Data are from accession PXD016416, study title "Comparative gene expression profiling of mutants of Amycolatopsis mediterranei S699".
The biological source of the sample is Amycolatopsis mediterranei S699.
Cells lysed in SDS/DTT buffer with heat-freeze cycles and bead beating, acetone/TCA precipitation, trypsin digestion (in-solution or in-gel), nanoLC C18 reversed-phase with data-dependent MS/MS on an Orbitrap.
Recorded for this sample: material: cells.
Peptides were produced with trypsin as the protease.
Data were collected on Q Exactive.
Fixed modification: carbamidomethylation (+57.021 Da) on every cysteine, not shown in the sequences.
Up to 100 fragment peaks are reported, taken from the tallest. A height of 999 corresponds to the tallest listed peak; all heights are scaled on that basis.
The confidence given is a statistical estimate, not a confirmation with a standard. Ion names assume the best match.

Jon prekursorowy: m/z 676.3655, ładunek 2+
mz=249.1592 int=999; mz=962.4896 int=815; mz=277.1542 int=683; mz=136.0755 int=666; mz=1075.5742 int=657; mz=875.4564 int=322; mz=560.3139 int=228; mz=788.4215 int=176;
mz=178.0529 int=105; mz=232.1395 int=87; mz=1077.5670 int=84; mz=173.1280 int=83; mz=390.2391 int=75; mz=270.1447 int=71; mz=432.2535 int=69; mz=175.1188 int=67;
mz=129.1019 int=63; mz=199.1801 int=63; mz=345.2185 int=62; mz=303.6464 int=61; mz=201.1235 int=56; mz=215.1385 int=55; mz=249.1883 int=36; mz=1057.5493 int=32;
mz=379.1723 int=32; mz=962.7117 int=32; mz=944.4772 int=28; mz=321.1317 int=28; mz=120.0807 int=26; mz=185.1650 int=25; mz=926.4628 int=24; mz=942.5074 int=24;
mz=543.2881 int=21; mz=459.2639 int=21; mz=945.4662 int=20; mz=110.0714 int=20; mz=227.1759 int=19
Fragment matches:
- 136.08: imm. Y
- 173.13: int(LS-CO)
- 175.12: y1
- 199.18: int(LL-CO)
- 201.12: int(LS)
- 227.18: int(LL)
- 232.14: y2
- 249.16: a2
- 277.15: b2
- 345.22: y3
- 390.24: b3
- 432.25: y4
- 459.26: b4-H2O
- 543.29: y5-NH3
- 560.31: y5
- 788.42: y7
- 875.46: y8
- 944.48: y9-H2O
- 945.47: y9-NH3
- 962.49: y9
- 1057.55: y10-H2O
- 1075.57: y10
Best match: YLLSSLDQSLGR - 99%
Modified residues: none
Theoretical neutral mass: 1350.7143 Da
Source protein: Aldo/keto reductase (RAM_15250, A0A9R0NVT1)
Protein positions: 115-126